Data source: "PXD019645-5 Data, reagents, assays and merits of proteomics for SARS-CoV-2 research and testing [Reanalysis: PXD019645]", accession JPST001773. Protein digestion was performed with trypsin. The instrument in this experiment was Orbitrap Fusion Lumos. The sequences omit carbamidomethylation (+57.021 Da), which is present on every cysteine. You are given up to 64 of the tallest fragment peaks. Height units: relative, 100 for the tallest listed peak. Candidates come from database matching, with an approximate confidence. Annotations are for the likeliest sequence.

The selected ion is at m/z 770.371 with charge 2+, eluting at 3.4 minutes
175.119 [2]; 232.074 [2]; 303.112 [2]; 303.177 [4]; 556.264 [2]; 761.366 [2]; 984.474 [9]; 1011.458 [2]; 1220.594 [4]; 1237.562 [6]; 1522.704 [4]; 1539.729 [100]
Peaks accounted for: 1539.73 parent, 984.47 y9, 1237.56 b12, 303.18 y2, 1220.59 y11-NH3, 556.26 b5, 303.11 b3, 175.12 y1, 1011.46 b10, 761.37 parent-H2O++, 232.07 b2
Proposed sequence: CAAPRPPSSSPEQR
Chance of being right: 0.90
Calculated mass: 1538.7260 Da; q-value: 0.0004; Residues the ladder does not order: C1-A2, P4-R5, P6-S10, P11-E12